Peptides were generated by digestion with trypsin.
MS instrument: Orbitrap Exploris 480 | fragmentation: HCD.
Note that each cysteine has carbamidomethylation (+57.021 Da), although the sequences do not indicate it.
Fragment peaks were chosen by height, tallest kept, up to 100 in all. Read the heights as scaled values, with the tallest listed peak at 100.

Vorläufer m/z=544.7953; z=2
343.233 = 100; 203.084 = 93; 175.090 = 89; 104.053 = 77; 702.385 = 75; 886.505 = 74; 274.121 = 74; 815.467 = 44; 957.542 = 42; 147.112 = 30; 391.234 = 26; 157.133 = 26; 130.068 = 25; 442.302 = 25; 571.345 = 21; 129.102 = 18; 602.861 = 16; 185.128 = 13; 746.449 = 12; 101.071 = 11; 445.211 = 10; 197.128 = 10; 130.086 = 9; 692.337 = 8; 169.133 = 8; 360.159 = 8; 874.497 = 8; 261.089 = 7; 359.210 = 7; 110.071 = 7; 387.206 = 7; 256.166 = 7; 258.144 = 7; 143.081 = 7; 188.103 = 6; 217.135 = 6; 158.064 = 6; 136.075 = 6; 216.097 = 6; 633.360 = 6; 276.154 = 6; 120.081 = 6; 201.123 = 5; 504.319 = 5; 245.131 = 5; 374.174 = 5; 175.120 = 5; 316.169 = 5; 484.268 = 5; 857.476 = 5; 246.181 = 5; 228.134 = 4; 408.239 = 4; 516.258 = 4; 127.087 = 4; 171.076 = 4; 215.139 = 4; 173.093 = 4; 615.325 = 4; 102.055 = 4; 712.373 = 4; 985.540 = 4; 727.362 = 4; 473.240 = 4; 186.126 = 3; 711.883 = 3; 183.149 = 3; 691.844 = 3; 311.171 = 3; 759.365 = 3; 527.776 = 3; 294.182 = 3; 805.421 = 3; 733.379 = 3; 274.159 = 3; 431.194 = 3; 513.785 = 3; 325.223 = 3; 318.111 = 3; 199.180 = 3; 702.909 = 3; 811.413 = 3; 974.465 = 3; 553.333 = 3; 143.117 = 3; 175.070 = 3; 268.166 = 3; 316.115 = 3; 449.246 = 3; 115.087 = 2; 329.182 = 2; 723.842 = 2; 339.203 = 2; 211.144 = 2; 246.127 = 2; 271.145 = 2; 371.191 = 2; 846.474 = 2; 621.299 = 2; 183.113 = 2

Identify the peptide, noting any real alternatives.
MAALMEVPVK (99%)

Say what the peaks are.
imm(E) at 102.055 | imm(M) at 104.053 | int AA-CO at 115.087 | y1-H2O at 129.102 | y1-NH3 at 130.086 | int AA at 143.081 | y1 at 147.112 | int AL-CO at 157.133 | int VP-CO at 169.133 | a2 at 175.090 | int AL at 185.128 | int VP at 197.128 | b2 at 203.084 | int LM-CO at 217.135 | int LM at 245.131 | a3 at 246.127 | y2 at 246.181 | int AAL at 256.166 | int ME at 261.089 | b3 at 274.121 | int ALM at 316.169 | y3-H2O at 325.223 | y3 at 343.233 | a4 at 359.210 | int MEV at 360.159 | int LME at 374.174 | b4 at 387.206 | y7++ at 408.239 | y4 at 442.302 | int ALME at 445.211 | int LMEV at 473.240 | y5-H2O at 553.333 | y5 at 571.345 | y6 at 702.385 | y7 at 815.467 | y8 at 886.505 | y9 at 957.542

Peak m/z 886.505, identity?
Assignment for m/z 886.505: y8, i.e. the last 8 residues (ALMEVPVK), charge 1+.

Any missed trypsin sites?
No.